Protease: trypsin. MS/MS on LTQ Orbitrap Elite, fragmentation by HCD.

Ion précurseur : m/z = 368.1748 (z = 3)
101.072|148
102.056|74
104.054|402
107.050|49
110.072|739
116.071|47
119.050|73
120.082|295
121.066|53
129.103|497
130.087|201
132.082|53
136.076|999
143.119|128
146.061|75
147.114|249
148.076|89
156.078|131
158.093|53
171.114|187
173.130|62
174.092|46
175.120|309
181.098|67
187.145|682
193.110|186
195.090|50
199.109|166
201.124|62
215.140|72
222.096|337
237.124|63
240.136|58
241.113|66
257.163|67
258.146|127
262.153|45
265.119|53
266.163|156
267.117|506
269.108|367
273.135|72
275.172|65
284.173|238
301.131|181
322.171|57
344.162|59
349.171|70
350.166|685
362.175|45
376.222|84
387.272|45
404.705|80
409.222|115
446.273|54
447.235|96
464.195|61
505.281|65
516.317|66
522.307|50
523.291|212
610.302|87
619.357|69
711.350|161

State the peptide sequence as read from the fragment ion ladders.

Since the precursor at m/z 368.1748 has charge 3+, its neutral mass is 1101.503 Da.

y ladder, starting at 19.018 for water plus a proton, read from the C-terminus:
y1 147.114: +128.096 = K
y2 284.173: +137.059 = H
y3 447.235: +163.062 = Y
y4 610.302: +163.067 = Y
y5 711.350: +101.048 = T
Intact peptide (MH+) less the final y ion: 391.16 = a gap, left open

Together the steps give <391.16>TYYHK, with each open stretch written as its mass.

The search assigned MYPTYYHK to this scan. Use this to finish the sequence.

MYP weighs 391.157, for the gap of 391.16.
Calculated mass 1101.495 Da; observed 1101.503 Da.

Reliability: high
Assignments: imm(M) (104.054) | imm(H) (110.072) | y(1)-H2O (129.103) | y(1)-NH3 (130.087) | imm(Y) (136.076) | y(1) (147.114) | y(2)-H2O (266.163) | a(2) (267.117) | y(2) (284.173) | precursor-H2O^3 (362.175) | y(6)^2 (404.705) | y(3) (447.235) | internal YYH (464.195) | y(4) (610.302) | y(5) (711.350)